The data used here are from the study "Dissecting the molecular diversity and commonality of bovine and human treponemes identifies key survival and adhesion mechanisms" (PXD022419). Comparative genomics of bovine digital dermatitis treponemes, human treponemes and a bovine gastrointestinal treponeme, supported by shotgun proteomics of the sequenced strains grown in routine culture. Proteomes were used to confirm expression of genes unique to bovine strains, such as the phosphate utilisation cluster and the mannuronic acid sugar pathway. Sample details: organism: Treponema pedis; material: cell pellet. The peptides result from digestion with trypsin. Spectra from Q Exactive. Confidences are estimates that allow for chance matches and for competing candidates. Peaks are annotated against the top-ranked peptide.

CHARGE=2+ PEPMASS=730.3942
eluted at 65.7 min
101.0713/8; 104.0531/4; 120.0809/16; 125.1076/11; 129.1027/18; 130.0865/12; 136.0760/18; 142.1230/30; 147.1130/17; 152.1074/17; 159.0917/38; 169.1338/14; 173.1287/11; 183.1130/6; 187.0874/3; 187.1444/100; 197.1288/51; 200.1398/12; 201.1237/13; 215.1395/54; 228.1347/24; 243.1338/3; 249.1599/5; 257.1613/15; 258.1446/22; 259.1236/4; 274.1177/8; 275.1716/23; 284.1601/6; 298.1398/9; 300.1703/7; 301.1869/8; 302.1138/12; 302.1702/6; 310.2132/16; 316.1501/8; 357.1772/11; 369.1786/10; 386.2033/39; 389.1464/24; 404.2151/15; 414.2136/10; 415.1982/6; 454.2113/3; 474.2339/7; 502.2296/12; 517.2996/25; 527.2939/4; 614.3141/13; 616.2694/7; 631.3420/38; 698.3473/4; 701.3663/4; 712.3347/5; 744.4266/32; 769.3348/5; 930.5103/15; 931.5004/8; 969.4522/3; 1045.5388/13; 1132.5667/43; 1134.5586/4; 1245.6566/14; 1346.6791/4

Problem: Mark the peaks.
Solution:
y1: 147.1130
y2: 275.1716
y3: 404.2151
y4: 517.2996
y5: 631.3420
y6: 744.4266
y7: 930.5103
y8: 1045.5388
y9: 1132.5667
y10: 1245.6566
b2: 215.1395
y1-H2O: 129.1027
y1-NH3: 130.0865
y2-H2O: 257.1613
y2-NH3: 258.1446
y3-H2O: 386.2033
y5-NH3: 614.3141
b2-H2O: 197.1288
b3-H2O: 310.2132
b6-H2O: 698.3473
a2: 187.1444
int LS-CO: 173.1287
int LS-H2O: 183.1130
int LN-CO: 200.1398
int LS: 201.1237
int LN: 228.1347
int IE: 243.1338
int DW-CO: 274.1177
int TLS-H2O: 284.1601
int LSD-H2O: 298.1398
int WL: 300.1703
int DW: 302.1138
int TLS: 302.1702
int LSD: 316.1501
int NIE: 357.1772
int SDW: 389.1464
int WLN: 414.2136
int DWL: 415.1982
int LSDW: 502.2296
imm. Q: 101.0713
imm. W: 159.0917

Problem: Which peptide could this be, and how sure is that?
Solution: LTLSDWLNIEQK
Assignment confidence: confident
Other contenders: nothing close

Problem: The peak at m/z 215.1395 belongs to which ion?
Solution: m/z 215.1395 corresponds to b2, i.e. the first 2 residues (LT), charge 1+.

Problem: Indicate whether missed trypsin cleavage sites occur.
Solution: None were missed.

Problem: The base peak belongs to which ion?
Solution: That peak, m/z 187.1444, is a2: the first 2 residues (LT), charge 1+, minus CO.